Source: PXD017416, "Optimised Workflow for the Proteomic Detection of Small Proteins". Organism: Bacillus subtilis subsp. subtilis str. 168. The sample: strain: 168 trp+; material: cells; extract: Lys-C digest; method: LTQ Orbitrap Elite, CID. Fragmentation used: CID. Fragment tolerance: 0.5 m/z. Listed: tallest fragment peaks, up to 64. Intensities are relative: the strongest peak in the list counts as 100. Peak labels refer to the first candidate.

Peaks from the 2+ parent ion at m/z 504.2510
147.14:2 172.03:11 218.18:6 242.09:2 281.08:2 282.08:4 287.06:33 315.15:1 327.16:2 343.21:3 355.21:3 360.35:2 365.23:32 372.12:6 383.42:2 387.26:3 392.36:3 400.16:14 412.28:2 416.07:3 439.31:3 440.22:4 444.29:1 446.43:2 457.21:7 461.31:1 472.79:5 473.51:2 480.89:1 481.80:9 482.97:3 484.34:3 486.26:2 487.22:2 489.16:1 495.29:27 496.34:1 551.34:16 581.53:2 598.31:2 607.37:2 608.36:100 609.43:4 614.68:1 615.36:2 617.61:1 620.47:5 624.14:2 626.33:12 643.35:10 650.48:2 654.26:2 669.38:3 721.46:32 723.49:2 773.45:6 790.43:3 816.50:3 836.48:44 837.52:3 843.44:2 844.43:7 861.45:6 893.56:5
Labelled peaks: 147.14 y1+ +K, 218.18 y2+ +A, 365.23 y3+ +F, 551.34 y4+ +W, 608.36 y5+ +G, 721.46 y6+ +L, 836.48 y7+ +D, 893.56 y8+ +G, 172.03 b2+ +[Carbamidomethyl]-GG, 287.06 b3+ +D, 400.16 b4+ +L, 457.21 b5+ +G, 643.35 b6+ +W, 790.43 b7+ +F, 861.45 b8+ +A, 439.31 b5-H2O+, 626.33 b6-NH3+, 843.44 b8-H2O+, 615.36 a6+, 495.29 prec-H2O++, 609.43 y5+ M+1, 837.52 y7+ M+1
Likeliest peptide: [Carbamidomethyl]-GGDLGWFAK
Confidence: 0.80